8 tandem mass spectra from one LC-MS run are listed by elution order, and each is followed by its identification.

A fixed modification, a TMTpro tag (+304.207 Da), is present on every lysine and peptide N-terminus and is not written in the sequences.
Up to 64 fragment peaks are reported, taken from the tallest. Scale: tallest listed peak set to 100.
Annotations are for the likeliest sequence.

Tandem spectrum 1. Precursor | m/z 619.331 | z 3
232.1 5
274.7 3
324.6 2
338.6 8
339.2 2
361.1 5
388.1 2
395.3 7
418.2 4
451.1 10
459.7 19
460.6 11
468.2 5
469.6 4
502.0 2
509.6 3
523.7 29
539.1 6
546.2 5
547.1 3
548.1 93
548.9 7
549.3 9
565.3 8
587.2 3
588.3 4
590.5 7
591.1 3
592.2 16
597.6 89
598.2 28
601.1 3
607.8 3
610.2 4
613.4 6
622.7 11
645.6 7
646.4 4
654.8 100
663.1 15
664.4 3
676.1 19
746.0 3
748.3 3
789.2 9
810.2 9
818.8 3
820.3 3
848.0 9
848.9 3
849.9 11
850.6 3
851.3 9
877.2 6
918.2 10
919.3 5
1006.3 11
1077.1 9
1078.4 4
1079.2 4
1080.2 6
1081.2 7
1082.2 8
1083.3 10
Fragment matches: y1 +K (451.1), y2 +P (548.1), y3 +D (663.1), y4 +M(ox) (810.2), y5^2+ +Q (469.6), y7^2+ +LE (590.5), b1 +Y (468.2), b2 +A (539.1), b3 +H (676.1), b3^2+ (338.6), b4 +L (789.2), b5 +E (918.2), b5^2+ (459.7), b6^2+ +Q (523.7), b7^2+ +M(ox) (597.6), b8^2+ +D (654.8), b5 isotope (919.3)
Plausible peptides:
1. YAHLEQM(ox)DPK 99%
Elemental formula: C70[13C]14H132N16[15N]4O24S

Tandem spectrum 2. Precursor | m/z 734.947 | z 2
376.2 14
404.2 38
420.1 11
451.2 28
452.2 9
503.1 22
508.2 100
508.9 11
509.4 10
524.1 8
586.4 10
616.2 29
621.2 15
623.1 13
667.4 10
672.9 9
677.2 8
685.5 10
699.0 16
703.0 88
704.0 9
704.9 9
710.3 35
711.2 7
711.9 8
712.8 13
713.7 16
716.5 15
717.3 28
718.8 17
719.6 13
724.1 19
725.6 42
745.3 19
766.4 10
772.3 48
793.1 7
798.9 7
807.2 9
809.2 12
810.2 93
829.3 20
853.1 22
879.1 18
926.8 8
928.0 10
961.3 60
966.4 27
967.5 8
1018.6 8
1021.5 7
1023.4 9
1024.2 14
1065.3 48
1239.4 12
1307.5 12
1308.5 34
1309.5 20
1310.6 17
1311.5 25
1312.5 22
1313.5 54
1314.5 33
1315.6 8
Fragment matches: y1 +K (451.2), y2 +G (508.2), y3 +D (623.1), y4 +T (724.1), y5 +E (853.1), y6 +L (966.4), y7 +V (1065.3), b1 +V (404.2), b2 +V (503.1), b3 +L (616.2), b4 +E (745.3), b6 +TD (961.3), y7-18^2+ (524.1), a1 (376.2), a4 (717.3), parent-18^2+ (725.6), y1 isotope (452.2), y6 isotope (967.5)
Plausible peptides:
1. VVLETDGK 99%
Elemental formula: C53[13C]14H115N11[15N]4O20

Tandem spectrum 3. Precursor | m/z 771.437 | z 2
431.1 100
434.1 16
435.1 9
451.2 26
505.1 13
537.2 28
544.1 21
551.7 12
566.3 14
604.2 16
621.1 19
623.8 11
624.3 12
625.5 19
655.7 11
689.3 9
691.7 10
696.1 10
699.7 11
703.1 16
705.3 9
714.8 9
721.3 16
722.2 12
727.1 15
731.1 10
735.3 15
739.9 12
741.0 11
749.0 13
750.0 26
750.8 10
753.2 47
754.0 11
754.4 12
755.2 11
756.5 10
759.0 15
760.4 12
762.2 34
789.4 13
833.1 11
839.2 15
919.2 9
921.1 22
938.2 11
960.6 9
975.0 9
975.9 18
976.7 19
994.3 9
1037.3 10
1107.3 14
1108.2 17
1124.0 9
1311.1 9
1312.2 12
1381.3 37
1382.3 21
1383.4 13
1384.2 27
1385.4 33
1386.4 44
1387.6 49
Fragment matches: y6 (839.2), y7 +V (938.2), y8 +V (1037.3), y9 +A (1108.2), b1 +E (434.1), b2 +A (505.1), b3 +V (604.2), b4 +V (703.1), b6 +YQ (994.3), b7 +I (1107.3), parent-18^2+ (762.2)
Plausible peptides:
1. EAVVYQIYPR 90%
Elemental formula: C66[13C]7H113N15[15N]2O19

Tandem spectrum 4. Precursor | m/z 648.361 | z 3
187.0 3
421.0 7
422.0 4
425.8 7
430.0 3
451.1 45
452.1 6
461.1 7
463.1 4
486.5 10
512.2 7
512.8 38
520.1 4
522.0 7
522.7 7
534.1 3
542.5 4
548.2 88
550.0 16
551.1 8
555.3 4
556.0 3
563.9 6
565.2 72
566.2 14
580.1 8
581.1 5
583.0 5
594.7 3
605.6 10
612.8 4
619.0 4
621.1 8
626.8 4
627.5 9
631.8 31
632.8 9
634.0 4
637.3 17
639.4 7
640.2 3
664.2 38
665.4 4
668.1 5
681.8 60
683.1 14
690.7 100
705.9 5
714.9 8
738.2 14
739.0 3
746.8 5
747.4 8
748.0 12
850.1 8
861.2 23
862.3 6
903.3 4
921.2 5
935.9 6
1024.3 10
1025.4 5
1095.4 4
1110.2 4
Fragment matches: y1 +K (451.1), y2 +E (580.1), y10^2+ (705.9), b8^2+ (550.0), b9^2+ +Y (631.8), b11^2+ +TE (746.8), y3-17 (664.2), b7-18 (1024.3), b7-18^2+ (512.8), y6^2+ or b6^2+ (486.5), b11-18^2+ or b11-17^2+ (738.2), y1 isotope (452.1), y3-17 isotope (665.4), b7-18 isotope (1025.4)
Plausible peptides:
1. NNPDILAGYTEK 90%
Elemental formula: C74[13C]14H141N17[15N]4O27

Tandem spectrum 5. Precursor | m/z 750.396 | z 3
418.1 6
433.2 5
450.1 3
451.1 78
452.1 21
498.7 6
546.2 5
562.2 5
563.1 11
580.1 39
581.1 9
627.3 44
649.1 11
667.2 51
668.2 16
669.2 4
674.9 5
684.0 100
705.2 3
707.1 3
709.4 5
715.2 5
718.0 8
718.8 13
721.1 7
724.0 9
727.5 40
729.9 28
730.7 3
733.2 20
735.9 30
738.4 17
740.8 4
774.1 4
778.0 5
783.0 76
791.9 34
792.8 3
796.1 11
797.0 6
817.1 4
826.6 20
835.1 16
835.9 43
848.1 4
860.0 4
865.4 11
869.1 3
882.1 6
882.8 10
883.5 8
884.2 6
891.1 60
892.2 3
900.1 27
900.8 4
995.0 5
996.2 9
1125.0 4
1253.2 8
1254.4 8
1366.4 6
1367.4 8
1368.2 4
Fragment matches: y1 +K (451.1), y2 +E (580.1), y3 +S (667.2), y8 (1254.4), y10^2+ +GF (729.9), b1 +L (418.1), b2 +Q (546.2), b9^2+ (627.3), b10 +L (1366.4), b10^2+ (684.0), b11^2+ +S (727.5), b12^2+ +E (791.9), b13^2+ +S (835.9), b14^2+ +E (900.1), y1-18 (433.2), y2-18 (562.2), y3-18 (649.1), b5-17 (774.1), b12-18^2+ (783.0), b11-18^2+ or b11-17^2+ (718.8), y1 isotope (452.1), y2 isotope (581.1), y3 isotope (668.2)
Plausible peptides:
1. LQSGTGFEELSESEK 99%
Elemental formula: C85[13C]14H159N19[15N]4O35

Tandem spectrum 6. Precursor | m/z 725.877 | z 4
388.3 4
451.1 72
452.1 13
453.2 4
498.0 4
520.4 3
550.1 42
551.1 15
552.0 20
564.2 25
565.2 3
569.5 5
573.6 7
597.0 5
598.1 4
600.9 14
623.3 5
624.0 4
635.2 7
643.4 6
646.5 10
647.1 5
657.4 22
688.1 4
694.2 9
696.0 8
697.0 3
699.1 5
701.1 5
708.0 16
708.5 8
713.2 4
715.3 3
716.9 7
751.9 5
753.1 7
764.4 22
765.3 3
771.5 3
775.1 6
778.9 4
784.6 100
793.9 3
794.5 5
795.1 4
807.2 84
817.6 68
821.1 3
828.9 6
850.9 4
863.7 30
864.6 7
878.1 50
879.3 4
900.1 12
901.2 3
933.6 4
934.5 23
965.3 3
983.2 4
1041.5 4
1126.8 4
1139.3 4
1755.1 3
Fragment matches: y1 +K (451.1), y2 +V (550.1), y9^2+ (623.3), y12^2+ +DVQ (794.5), y13^2+ +I (850.9), b7^2+ (600.9), b8^2+ +I (657.4), b12^2+ (878.1), y4 or b10^2+ (764.4), y2 isotope (551.1)
Plausible peptides:
1. M(ox)TEEM(ox)NQIDVQVPEVGDVVK 90%
Elemental formula: C111[13C]14H208N26[15N]4O43S2

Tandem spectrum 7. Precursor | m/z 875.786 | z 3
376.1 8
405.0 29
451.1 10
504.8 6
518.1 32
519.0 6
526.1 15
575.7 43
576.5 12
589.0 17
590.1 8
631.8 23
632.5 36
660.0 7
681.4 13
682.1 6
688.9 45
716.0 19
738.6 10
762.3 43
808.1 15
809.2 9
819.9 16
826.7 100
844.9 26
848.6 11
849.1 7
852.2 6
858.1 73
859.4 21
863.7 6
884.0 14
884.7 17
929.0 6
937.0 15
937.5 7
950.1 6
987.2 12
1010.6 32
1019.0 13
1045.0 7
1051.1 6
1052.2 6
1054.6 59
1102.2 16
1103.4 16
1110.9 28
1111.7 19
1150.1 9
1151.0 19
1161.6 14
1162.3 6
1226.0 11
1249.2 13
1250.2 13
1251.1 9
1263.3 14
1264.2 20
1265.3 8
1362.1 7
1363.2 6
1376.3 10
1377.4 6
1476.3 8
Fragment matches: y3 +TER (405.0), y4 +L (518.1), y5 +A (589.0), y6 +A (660.0), y8 +PT (858.1), y9 +E (987.2), y11 +M(ox)D (1249.2), y12^2+ +I (681.4), y13^2+ +I (738.6), y15^2+ +EV (852.2), b1 +A (376.1), b7 (1051.1), b8^2+ +V (575.7), b9 +I (1263.3), b10^2+ +I (688.9), b11^2+ +M(ox) (762.3), b12^2+ +D (819.9), b13^2+ +E (884.7), b16^2+ +PTA (1019.0), b17^2+ +A (1054.6), b18^2+ +L (1110.9), b19^2+ +T (1161.6), b20^2+ +E (1226.0), y10 or b18-18^2+ (1102.2), y4 isotope (519.0), y5 isotope (590.1), y11 isotope (1250.2)
Plausible peptides:
1. ALM(ox)TNAEVIIM(ox)DEPTAALTER 99%
Elemental formula: C105[13C]7H190N26[15N]2O39S2

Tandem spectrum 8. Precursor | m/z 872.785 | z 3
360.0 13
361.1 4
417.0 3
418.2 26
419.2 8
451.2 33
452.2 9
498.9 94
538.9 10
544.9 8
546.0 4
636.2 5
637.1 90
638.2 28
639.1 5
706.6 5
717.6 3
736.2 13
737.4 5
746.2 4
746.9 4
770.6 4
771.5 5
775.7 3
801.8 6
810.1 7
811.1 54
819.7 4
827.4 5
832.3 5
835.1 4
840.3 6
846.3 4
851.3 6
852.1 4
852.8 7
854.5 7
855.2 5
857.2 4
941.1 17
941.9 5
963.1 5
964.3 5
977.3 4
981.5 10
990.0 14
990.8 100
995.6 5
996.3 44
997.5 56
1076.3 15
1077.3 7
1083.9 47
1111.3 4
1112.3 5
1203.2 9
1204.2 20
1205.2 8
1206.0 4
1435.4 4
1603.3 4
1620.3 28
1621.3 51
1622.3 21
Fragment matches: y1 +K (451.2), y2 +W (637.1), y3 +V (736.2), y5 +PY (996.3), y5^2+ (498.9), y9^2+ (706.6), y10^2+ +Q (770.6), y11^2+ +I (827.4), b1 +L (418.2), b6 (963.1), b7 +I (1076.3), b7^2+ (538.9), b8 +Q (1204.2), b10^2+ +DD (717.6), b11^2+ +G (746.2), b12 +E (1620.3), b12^2+ (811.1), b14^2+ +PY (941.1), b15^2+ +V (990.8), b16^2+ +W (1083.9), b5-18 (846.3), b12-18^2+ (801.8), b15-18^2+ (981.5), b1 isotope (419.2), y1 isotope (452.2), y2 isotope (638.2), y3 isotope (737.4), b7 isotope (1077.3), b8 isotope (1205.2)
Plausible peptides:
1. LPSDM(ox)VIQDDGEPYVWK 99%
Elemental formula: C106[13C]14H184N22[15N]4O36S

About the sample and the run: The sample was taken from Bacillus phage SPO1. The study asks which proteins in Bacillus phage SPO1-infected cell lysate bind the bacterial immune signal 3′3′-cGAMP, as part of discovering the anti-CBASS protein Acb4. Lysates were incubated with buffer, 3′3′-cGAMP or 3′3′-cGG, heated across a temperature gradient, and the soluble proteins were compared by TMT-multiplexed proteome integral solubility alteration (PISA) proteomics. Protein digestion was performed with trypsin. The instrument in this experiment was Orbitrap Eclipse; ions were fragmented by CID. Fragments were measured at unit resolution, so match them within 0.5 m/z.